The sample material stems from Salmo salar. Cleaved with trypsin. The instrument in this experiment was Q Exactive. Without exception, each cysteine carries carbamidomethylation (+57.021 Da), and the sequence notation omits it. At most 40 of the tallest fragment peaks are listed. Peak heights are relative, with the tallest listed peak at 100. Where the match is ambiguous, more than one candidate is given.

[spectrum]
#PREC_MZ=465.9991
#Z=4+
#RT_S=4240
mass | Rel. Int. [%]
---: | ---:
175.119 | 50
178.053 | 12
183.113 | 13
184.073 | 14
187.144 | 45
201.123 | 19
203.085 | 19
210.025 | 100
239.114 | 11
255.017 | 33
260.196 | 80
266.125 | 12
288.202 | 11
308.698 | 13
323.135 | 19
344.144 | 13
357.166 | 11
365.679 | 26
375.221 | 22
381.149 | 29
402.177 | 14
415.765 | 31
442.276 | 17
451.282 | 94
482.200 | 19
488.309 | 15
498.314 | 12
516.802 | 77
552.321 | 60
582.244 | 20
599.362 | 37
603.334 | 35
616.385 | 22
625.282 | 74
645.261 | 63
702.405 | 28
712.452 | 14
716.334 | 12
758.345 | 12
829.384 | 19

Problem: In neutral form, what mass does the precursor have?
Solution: Using (m/z − 1.00728) × 4, the mass is 1859.967 Da.

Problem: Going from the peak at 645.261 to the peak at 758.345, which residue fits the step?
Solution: With a residue mass of 113.084, leucine or isoleucine (L/I) matches the gap of 113.084.

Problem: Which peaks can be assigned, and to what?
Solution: 175.119 y1 +R, 616.385 y5, 308.698 y5 2+, 415.765 y7 2+ +TI, 451.282 y8 2+ +A, 516.802 y9 2+ +M, 552.321 y10 2+ +A, 402.177 b3 +YTH, 645.261 b5 +QD, 323.135 b5 2+, 758.345 b6 +I, 829.384 b7 +A, 498.314 y4-NH3, 599.362 y5-NH3, 712.452 y6-NH3, 442.276 y8-H2O 2+, 203.085 int(AM), 239.114 int(TH), 266.125 int(HQ), 381.149 int(HQD), 482.200 int(THQD)

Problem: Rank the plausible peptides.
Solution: YTHQDIAMATITALRR
Match confidence: 99%

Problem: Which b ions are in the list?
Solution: b3, b5, b6 and b7.

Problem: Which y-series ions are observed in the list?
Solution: y1, y5, y7, y8, y9 and y10.